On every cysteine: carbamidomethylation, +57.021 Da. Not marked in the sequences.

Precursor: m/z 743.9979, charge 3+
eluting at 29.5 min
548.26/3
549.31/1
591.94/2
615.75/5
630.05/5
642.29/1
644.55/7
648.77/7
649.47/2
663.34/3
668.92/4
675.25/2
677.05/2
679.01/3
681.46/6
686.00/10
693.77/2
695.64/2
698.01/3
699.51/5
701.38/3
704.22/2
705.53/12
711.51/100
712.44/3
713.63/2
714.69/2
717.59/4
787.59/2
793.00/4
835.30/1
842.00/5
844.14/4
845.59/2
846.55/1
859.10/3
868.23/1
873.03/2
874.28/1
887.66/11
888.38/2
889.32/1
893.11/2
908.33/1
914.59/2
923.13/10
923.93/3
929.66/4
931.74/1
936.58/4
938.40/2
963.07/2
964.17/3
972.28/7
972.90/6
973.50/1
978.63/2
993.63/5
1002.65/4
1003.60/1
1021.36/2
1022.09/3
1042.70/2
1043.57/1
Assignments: 548.26 [y4], 549.31 [y4 M+1], 663.34 [y5], 686.00 [b12-H3PO4²⁺], 711.51 [prec-H3PO4³⁺], 793.00 [b14-H3PO4²⁺], 873.03 [b15-H3PO4²⁺], 887.66 [y14-H3PO4²⁺], 923.13 [y15-H3PO4²⁺], 993.63 [b17-H3PO4²⁺]
Top candidate: STVASCMHRQET[Phospho]VDCLKK (confidence 95%)
PTMs: phosphorylation on T12
Chemical formula: C86H149N28O33PS3
Calculated monoisotopic mass: 2228.9742 Da
Intensity explained: 47%
Cleavages seen: 2 of 17
Neutral mass: 2228.972 Da

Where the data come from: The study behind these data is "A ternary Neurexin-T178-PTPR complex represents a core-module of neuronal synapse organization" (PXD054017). The study covers Mus musculus and Rattus norvegicus. Conditions of this sample: material: brain membrane fraction; genotype: NRX3 knockout; treatment: affinity purification with anti-NRX3; method: Orbitrap Elite, CID top10. Protease used: trypsin. The data were collected using CID fragmentation. Fragment masses are of low resolution, good to about 0.5 m/z.